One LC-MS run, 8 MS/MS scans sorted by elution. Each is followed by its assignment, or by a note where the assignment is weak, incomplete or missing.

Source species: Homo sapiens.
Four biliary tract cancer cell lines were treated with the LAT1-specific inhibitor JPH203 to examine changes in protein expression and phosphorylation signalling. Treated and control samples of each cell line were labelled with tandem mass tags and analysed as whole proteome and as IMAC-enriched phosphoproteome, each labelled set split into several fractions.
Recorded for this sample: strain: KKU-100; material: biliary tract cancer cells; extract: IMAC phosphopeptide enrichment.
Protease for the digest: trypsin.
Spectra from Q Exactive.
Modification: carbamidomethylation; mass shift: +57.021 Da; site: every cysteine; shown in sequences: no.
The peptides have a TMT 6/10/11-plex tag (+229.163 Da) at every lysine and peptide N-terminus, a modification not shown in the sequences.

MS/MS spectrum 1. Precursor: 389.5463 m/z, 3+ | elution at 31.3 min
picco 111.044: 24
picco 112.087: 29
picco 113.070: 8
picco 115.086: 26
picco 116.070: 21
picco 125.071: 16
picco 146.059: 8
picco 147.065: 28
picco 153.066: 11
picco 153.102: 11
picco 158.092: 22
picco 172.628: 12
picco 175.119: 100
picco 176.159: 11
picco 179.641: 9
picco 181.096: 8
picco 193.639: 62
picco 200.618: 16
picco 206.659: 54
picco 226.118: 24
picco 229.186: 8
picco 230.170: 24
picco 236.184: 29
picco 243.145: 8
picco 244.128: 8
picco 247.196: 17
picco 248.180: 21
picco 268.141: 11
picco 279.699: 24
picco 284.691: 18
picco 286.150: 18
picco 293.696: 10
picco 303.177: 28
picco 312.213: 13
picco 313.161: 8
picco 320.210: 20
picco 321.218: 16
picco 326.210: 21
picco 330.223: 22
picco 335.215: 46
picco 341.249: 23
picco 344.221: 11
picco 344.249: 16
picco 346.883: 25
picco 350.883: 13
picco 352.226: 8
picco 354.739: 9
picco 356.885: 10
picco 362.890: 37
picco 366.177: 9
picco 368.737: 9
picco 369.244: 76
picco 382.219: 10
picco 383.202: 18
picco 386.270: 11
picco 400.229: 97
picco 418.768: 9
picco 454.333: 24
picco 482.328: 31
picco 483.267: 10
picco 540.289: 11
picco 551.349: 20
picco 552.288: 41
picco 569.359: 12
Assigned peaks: 112.087 [immonium R-NH3] | 158.092 [y1-NH3] | 175.119 [y1] | 193.639 [b1++] | 200.618 [y3++] | 230.170 [tag ion] | 284.691 [b3-H2O++] | 286.150 [y2-NH3] | 293.696 [b3++] | 303.177 [y2] | 335.215 [b4-H3PO4++] | 356.885 [precursor-H3PO4+++] | 382.219 [y3-H2O] | 383.202 [y3-NH3] | 386.270 [b1] | 400.229 [y3] | 482.328 [b2-NH3] | 483.267 [y4-H3PO4] | 569.359 [b3-NH3]
Peptide call: RLST(ph)PQR, probability 0.95

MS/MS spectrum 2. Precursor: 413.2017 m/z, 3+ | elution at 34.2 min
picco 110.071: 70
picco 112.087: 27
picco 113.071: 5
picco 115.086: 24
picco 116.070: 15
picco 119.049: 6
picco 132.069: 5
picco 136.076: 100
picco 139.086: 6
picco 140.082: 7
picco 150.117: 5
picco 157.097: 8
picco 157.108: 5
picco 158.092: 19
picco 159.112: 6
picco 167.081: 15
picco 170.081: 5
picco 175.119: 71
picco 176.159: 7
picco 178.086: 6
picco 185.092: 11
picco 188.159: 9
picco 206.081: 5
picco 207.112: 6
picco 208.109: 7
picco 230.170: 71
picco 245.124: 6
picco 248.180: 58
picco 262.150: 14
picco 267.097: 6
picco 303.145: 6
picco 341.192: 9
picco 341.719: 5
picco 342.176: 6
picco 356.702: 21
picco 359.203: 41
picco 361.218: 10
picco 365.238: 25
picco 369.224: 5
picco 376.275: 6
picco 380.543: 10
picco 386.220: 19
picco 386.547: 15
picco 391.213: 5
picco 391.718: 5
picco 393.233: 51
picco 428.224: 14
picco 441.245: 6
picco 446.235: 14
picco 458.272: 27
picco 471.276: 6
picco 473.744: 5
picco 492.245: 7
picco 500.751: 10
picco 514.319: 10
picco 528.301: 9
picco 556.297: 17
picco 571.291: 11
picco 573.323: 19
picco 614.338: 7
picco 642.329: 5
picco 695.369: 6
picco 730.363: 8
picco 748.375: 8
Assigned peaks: 112.087 [immonium R-NH3] | 136.076 [immonium Y] | 157.097 [int PS-CO] | 157.108 [y1-H2O] | 158.092 [y1-NH3] | 167.081 [int PS-H2O] | 175.119 [y1] | 185.092 [int PS] | 230.170 [tag ion] | 245.124 [y2-NH3] | 262.150 [y2] | 341.192 [y3-H2O] | 342.176 [y3-NH3] | 356.702 [b3++] | 359.203 [y3] | 365.238 [a1] | 380.543 [precursor-H3PO4+++] | 391.213 [b4-H3PO4++] | 393.233 [b1] | 428.224 [y4-H3PO4] | 528.301 [a2] | 556.297 [b2] | 695.369 [b3-NH3]
Peptide call: YYRS(ph)PSR, probability 0.99

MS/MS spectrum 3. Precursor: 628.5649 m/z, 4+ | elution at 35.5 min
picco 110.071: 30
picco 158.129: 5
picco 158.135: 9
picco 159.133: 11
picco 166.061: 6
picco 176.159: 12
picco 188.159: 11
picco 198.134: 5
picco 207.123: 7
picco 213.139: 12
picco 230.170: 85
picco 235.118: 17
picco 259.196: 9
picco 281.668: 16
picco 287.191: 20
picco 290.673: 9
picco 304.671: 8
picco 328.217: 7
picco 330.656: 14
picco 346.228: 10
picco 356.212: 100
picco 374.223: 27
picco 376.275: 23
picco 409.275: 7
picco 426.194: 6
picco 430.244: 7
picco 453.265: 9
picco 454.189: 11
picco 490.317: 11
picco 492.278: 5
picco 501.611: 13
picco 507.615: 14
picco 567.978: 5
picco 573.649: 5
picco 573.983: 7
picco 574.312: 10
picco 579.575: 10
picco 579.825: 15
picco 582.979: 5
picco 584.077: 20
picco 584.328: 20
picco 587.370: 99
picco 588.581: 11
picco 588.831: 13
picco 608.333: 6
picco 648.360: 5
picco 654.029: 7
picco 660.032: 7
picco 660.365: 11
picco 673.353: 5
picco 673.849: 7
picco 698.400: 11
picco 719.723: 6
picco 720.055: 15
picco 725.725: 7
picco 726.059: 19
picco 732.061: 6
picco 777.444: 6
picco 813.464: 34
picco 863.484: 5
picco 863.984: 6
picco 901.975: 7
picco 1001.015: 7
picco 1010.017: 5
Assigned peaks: 110.071 [immonium H] | 230.170 [tag ion] | 259.196 [a1] | 287.191 [b1] | 356.212 [b2-H3PO4] | 376.275 [y1] | 426.194 [a2] | 453.265 [b3-H3PO4] | 454.189 [b2] | 490.317 [y2] | 587.370 [y3] | 698.400 [y4-H2O] | 813.464 [y5] | 863.484 [y12-H3PO4++] | 863.984 [y12-H3PO4++ M+1]
Peptide call: GS(ph)PHSEGGKRS(ph)PEPNK, probability 0.60; else GSPHS(ph)EGGKRS(ph)PEPNK, probability 0.20; else GS(ph)PHS(ph)EGGKRSPEPNK, probability 0.15

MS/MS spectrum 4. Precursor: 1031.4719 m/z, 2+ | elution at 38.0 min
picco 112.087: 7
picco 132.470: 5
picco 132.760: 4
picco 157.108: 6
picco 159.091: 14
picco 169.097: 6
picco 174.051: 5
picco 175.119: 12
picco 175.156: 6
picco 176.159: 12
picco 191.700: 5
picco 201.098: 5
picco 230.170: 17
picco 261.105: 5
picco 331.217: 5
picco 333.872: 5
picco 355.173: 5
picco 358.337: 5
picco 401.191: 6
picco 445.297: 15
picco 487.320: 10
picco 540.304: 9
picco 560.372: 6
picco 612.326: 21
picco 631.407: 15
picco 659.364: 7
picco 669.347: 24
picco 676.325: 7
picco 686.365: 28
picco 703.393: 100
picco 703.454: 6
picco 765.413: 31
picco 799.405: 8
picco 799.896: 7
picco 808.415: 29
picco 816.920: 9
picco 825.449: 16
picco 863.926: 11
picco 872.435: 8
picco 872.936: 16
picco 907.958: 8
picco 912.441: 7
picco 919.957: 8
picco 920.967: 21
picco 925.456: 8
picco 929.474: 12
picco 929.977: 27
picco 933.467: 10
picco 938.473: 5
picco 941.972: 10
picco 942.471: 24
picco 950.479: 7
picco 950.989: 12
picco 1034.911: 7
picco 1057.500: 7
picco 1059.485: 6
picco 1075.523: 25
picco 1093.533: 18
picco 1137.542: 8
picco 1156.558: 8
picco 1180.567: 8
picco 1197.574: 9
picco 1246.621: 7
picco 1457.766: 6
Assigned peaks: 112.087 [immonium R-NH3] | 157.108 [y1-H2O] | 159.091 [immonium W] | 175.119 [y1] | 230.170 [tag ion] | 331.217 [b1] | 355.173 [int PAW] | 487.320 [b2] | 560.372 [a3] | 612.326 [y5-CH4SO] | 676.325 [y5] | 686.365 [b4-NH3] | 703.393 [b4] | 825.449 [y7-CH4SO] | 1075.523 [b8-H3PO4]
Peptide call: TRTDSTS(ph)DGRPAWM(ox)R, probability 0.35; else TRTDS(ph)TSDGRPAWM(ox)R, probability 0.25; else TRTDST(ph)SDGRPAWM(ox)R, probability 0.25

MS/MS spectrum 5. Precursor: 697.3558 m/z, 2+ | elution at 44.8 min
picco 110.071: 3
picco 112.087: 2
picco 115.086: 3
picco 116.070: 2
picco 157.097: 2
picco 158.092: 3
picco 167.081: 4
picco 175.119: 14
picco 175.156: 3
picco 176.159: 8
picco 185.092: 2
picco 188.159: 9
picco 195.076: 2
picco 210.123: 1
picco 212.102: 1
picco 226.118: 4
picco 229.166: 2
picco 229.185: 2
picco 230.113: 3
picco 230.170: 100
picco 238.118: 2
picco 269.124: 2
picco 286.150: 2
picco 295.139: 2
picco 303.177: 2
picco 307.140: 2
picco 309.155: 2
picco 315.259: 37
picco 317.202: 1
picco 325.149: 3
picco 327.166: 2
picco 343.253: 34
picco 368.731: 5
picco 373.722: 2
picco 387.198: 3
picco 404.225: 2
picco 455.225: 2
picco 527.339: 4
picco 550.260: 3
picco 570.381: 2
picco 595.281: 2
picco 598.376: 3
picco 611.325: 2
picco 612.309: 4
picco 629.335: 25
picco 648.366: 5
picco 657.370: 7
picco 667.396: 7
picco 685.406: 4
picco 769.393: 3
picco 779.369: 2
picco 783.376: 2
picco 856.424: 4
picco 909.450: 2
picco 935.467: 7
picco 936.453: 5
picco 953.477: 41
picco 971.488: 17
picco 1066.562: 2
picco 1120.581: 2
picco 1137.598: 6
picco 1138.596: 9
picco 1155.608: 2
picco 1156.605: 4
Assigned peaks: 112.087 [immonium R-NH3] | 157.097 [int PS-CO] | 158.092 [y1-NH3] | 167.081 [int PS-H2O] | 175.119 [y1] | 185.092 [int PS] | 212.102 [int QT-H2O] | 226.118 [int PQ] | 230.113 [int QT] | 230.170 [tag ion] | 286.150 [y2-NH3] | 303.177 [y2] | 309.155 [int PQT-H2O] | 315.259 [a1] | 327.166 [int PQT] | 343.253 [b1] | 387.198 [y3-NH3] | 404.225 [y3] | 455.225 [int PQTQ] | 527.339 [b3] | 570.381 [a4] | 598.376 [b4] | 611.325 [y5-H2O] | 612.309 [y5-NH3] | 629.335 [y5] | 648.366 [precursor-H3PO4++] | 667.396 [b5-H3PO4] | 769.393 [y7-H3PO4] | 856.424 [y8-H3PO4] | 953.477 [y9-H3PO4]
Peptide call: IPSAS(ph)PQTQR, probability 0.99

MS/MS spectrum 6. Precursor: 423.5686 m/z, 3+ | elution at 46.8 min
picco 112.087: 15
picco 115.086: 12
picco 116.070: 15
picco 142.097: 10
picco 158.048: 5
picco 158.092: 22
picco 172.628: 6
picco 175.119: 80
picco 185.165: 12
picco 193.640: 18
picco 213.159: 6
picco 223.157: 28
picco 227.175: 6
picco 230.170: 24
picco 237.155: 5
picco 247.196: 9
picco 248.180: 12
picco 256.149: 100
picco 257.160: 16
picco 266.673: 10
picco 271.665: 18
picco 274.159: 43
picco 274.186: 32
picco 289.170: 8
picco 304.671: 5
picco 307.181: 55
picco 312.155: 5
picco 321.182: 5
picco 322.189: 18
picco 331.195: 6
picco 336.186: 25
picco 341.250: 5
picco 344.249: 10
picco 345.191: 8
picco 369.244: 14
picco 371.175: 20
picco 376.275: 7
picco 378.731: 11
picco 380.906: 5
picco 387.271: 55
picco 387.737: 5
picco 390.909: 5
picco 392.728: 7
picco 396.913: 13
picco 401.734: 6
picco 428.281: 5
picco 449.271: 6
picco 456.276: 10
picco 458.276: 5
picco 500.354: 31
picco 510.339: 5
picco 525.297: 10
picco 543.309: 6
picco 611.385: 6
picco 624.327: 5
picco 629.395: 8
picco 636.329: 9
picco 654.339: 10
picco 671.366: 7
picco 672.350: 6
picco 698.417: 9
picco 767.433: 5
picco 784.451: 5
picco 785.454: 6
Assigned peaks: 112.087 [immonium R-NH3] | 158.092 [y1-NH3] | 175.119 [y1] | 193.640 [b1++] | 230.170 [tag ion] | 237.155 [b2++] | 257.160 [y2-NH3] | 271.665 [b3-H3PO4++] | 274.186 [y2] | 336.186 [b4-H3PO4++] | 387.271 [y3] | 390.909 [precursor-H3PO4+++] | 392.728 [b5-H3PO4++] | 449.271 [b6-H3PO4++] | 456.276 [b2-NH3] | 500.354 [y4] | 611.385 [y5-H2O] | 629.395 [y5] | 671.366 [b4-H3PO4] | 698.417 [y6-H3PO4] | 784.451 [b5-H3PO4] | 785.454 [y7-H3PO4]
Peptide call: RSS(ph)ELLVR, probability 0.98

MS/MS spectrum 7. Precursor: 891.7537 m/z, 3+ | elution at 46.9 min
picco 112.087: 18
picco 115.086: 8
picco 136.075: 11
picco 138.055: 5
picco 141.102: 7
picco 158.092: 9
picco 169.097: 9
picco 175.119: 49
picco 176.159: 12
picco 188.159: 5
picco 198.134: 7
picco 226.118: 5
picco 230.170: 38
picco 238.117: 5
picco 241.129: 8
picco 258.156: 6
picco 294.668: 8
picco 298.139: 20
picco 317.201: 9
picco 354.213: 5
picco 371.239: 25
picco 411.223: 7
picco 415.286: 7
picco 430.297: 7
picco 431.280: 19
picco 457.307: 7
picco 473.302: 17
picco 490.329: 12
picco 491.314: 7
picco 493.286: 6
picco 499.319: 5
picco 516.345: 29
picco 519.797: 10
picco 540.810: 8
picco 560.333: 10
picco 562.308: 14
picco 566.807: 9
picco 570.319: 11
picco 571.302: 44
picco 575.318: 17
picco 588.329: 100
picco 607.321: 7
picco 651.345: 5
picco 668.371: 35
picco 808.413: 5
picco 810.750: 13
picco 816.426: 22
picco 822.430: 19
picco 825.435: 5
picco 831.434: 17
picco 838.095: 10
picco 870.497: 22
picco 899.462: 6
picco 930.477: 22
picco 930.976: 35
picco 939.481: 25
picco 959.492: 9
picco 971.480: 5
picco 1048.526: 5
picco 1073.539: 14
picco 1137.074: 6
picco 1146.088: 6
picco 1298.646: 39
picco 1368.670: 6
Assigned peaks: 112.087 [immonium R-NH3] | 136.075 [immonium Y] | 158.092 [y1-NH3] | 175.119 [y1] | 230.170 [tag ion] | 258.156 [y2-CH4SO] | 294.668 [b3++] | 298.139 [int PAE] | 317.201 [b1] | 371.239 [y3-CH4SO] | 411.223 [int PAEL] | 473.302 [b2] | 560.333 [a3] | 570.319 [b3-H2O] | 571.302 [b3-NH3] | 588.329 [b3] | 607.321 [b9-H3PO4++] | 668.371 [y6-CH4SO] | 825.435 [b6-CH4SO] | 831.434 [y7-CH4SO] | 959.492 [y8-CH4SO] | 971.480 [b7-NH3] | 1073.539 [y9-CH4SO] | 1298.646 [y11-CH4SO]
Peptide call: SRDPGM(ox)VRS(ph)PQNQYPAELM(ox)R, probability 0.85; else something else, probability 0.15

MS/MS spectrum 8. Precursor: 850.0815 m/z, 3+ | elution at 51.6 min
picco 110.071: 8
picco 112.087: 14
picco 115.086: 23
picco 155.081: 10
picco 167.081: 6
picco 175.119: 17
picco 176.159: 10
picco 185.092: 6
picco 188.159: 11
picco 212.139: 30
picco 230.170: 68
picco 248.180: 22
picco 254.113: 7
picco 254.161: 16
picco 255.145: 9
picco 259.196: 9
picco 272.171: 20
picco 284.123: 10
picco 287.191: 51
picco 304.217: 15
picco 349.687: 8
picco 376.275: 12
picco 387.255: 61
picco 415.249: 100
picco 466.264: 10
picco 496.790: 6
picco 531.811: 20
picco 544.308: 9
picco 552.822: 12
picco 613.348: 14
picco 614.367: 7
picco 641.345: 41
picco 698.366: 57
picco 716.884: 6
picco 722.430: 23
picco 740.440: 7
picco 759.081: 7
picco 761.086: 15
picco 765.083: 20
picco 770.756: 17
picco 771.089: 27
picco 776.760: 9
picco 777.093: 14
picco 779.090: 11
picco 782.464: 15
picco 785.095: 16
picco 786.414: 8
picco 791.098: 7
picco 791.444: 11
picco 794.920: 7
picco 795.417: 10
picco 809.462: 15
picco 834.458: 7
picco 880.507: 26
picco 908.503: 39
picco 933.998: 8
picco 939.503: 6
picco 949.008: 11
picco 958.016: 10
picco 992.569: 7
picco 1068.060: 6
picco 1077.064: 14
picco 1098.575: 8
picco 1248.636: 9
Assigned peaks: 112.087 [immonium R-NH3] | 155.081 [int GP] | 167.081 [int PS-H2O] | 175.119 [y1] | 185.092 [int PS] | 230.170 [tag ion] | 254.161 [y2-H2O] | 255.145 [y2-NH3] | 259.196 [a1] | 272.171 [y2] | 284.123 [int PEG] | 287.191 [b1] | 387.255 [a2] | 415.249 [b2] | 552.822 [y10-H3PO4++] | 613.348 [a4] | 641.345 [b4] | 698.366 [b5] | 782.464 [y7] | 795.417 [b6] | 880.507 [a7] | 908.503 [b7] | 1248.636 [b11-H3PO4]
Peptide call: GQPEGPLPSSS(ph)PRS(ph)PSGLRPR, probability 0.65; else GQPEGPLPS(ph)SSPRS(ph)PSGLRPR, probability 0.15; else GQPEGPLPSS(ph)SPRS(ph)PSGLRPR, probability 0.10